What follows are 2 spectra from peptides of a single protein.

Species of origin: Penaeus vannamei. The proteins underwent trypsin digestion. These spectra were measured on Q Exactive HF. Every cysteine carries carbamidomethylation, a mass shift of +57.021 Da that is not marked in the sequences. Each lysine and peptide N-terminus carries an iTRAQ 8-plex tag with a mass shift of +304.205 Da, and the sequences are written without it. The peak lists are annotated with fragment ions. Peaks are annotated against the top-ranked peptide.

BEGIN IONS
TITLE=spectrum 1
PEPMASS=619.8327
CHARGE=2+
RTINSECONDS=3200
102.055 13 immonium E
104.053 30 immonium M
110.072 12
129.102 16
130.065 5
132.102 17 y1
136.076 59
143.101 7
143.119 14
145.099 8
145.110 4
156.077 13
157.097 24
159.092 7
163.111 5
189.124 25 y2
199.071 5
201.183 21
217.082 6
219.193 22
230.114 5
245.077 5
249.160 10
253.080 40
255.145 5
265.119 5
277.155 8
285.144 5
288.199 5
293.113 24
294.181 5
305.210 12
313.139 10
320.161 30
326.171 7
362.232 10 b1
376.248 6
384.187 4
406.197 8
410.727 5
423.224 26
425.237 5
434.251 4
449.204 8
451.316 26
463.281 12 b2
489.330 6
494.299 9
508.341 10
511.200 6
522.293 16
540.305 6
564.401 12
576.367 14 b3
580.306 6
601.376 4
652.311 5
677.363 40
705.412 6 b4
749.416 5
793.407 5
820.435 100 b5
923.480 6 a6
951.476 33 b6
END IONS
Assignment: GTLEDMVGL, very high

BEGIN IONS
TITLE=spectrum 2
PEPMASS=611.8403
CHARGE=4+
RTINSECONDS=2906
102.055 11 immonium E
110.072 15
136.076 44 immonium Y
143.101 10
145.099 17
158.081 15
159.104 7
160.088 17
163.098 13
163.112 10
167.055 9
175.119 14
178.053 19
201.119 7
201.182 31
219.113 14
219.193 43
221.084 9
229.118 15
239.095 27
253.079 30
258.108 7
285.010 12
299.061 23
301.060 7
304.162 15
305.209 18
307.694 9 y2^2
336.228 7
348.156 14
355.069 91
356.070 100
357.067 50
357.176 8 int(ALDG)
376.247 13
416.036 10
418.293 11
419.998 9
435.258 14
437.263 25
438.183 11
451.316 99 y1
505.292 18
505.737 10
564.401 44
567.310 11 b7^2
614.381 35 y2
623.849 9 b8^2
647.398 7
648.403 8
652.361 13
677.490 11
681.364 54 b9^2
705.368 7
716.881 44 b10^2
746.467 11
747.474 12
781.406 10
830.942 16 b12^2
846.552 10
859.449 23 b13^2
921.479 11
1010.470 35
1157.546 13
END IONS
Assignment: ELTREEALDALDGLYK, very high

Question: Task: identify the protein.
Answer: Uncharacterized protein (C7M84_001777, A0A3R7PQK0).

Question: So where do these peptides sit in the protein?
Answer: GTLEDMVGL (95-103), ELTREEALDALDGLYK (108-123).

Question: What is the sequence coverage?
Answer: 6% of the protein: 25 of 412 residues.